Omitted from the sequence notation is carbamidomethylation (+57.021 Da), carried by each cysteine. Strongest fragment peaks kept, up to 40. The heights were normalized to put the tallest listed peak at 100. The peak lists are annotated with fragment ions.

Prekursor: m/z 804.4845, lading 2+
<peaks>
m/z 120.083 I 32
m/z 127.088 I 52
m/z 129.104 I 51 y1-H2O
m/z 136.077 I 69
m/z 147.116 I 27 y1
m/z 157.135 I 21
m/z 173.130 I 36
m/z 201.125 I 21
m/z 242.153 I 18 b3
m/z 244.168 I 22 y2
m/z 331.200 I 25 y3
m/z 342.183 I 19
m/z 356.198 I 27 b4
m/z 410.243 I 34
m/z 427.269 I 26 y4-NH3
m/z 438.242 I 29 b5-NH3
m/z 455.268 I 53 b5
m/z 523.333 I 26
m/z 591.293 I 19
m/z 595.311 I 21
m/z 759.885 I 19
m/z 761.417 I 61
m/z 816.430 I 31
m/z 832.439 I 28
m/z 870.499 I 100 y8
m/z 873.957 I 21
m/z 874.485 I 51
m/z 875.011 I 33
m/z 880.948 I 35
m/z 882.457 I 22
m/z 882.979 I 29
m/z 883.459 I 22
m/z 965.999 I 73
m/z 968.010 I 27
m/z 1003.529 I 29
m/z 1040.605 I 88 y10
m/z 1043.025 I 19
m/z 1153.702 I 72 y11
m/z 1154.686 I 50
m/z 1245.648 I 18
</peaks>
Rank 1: AGLNVIGIPSEIISPK, 99%
Mods: none
Monoisotopic mass: 1606.9294 Da
Intensity explained: 37%
Bonds covered: 8 of 15
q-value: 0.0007
Source protein: Pyruvate dehydrogenase phosphatase regulatory subunit, mitochondrial (PDPR, Q8NCN5)
Protein positions: 145-160
Species: Homo sapiens
Precursor neutral mass: 1606.954 Da
Order not shown by the fragments: A1-L3, G7-I8, P9-I13

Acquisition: Sample source (organism): Homo sapiens. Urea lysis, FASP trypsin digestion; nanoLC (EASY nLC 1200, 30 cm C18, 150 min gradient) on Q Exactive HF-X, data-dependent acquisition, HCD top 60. Recorded for this sample: strain: HK-2; material: cells. Digest: trypsin. Acquired with HCD fragmentation.